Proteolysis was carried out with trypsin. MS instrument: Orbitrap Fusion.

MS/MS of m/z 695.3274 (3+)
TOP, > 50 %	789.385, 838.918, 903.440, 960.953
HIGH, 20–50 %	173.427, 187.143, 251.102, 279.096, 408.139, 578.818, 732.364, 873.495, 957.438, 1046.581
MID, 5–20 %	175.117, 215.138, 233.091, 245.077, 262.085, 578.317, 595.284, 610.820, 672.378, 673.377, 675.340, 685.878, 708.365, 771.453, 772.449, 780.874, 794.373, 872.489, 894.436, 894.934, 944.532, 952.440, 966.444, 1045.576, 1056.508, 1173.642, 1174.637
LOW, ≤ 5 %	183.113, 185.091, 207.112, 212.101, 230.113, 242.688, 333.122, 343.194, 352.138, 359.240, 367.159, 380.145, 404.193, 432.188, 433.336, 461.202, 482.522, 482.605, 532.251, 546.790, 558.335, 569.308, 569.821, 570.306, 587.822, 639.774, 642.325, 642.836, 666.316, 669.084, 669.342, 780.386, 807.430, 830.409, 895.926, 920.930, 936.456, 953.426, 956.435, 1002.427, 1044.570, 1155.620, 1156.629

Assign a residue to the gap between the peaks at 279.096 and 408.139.
Difference 129.043, in line with glutamate (E) (residue mass 129.043).

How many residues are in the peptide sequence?
16 residues in total.

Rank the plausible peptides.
{"YDEVNNEQREVIYQER": "very high, 99%"}

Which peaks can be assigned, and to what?
y1 +R = 175.12 | y4 +YQE = 595.28 | y5 +I = 708.37 | y6 +V = 807.43 | y8 2+ +RE = 546.79 | y9 2+ +Q = 610.82 | y10 2+ +E = 675.34 | y11 2+ +N = 732.36 | y12 2+ +N = 789.39 | y13 2+ +V = 838.92 | y14 2+ +E = 903.44 | y15 2+ +D = 960.95 | b2 +YD = 279.10 | b3 +E = 408.14 | y12-H2O 2+ = 780.39 | y12-NH3 2+ = 780.87 | y13-NH3 2+ = 830.41 | y14-H2O 2+ = 894.44 | y14-NH3 2+ = 894.93 | y15-NH3 2+ = 952.44 | a2 = 251.10 | a3 = 380.15 | internal DE = 245.08
Looks chimeric with: TIQTATVNAQIAR/2 at m/z 693.89, with b2 = 215.14 | b3 = 343.19 | y3 = 359.24 | y5 = 558.34 | y6 = 672.38 | y8 = 872.49 | y10 = 1044.57